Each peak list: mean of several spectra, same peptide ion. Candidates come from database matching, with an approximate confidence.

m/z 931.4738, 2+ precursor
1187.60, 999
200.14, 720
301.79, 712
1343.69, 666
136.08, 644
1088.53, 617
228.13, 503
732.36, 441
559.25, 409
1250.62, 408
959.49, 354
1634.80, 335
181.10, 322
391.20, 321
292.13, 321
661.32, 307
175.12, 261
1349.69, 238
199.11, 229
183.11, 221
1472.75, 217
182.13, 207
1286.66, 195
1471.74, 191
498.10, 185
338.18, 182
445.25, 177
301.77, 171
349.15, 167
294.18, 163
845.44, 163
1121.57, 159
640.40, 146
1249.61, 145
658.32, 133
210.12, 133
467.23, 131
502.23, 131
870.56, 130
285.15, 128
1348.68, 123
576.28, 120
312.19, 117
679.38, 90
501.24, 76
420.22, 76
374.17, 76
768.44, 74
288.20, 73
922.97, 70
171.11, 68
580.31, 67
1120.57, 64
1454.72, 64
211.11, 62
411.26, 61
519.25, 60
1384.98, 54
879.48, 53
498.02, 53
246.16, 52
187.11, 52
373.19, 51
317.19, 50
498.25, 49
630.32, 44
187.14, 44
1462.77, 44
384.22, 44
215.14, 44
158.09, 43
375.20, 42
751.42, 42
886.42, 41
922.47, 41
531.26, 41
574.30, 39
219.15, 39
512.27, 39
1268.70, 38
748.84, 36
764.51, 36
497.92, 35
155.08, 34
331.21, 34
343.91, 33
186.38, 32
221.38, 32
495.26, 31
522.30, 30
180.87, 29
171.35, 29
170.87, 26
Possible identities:
1) QVYQGVVENLASEQAAR: secure
PTMs: none | Monoisotopic mass: 1860.9330 Da | Cleavages seen: 15 of 16 | Protein: ATP synthase gamma chain (atpG, P0ABA6) | Protein positions: 227-243 | Order taken from the database: Q1-V2
Fragment matches: 136.08 (imm. Y); 158.09 (y1-NH3); 175.12 (y1); 200.14 (a2); 210.12 (b2-H2O); 211.11 (b2-NH3); 228.13 (b2); 246.16 (y2); 285.15 (internal QGV); 292.13 (internal YQ); 317.19 (y3); 349.15 (internal YQG); 373.19 (b3-H2O); 374.17 (b3-NH3); 384.22 (internal QGVV); 391.20 (b3); 445.25 (y4); 501.24 (b4-H2O); 502.23 (b4-NH3); 519.25 (b4); 559.25 (b5-NH3); 574.30 (y5); 576.28 (b5); 658.32 (b6-NH3); 661.32 (y6); 732.36 (y7); 845.44 (y8); 886.42 (b8-NH3); 922.47 (p-H2O++); 922.97 (p-H2O++ iso1); 959.49 (y9); 1088.53 (y10); 1187.60 (y11); 1286.66 (y12); 1343.69 (y13); 1454.72 (y14-NH3); 1471.74 (y14); 1472.75 (y14 iso1); 1634.80 (y15)

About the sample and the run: Organism of origin: Escherichia coli. The peptide ions were fragmented by HCD.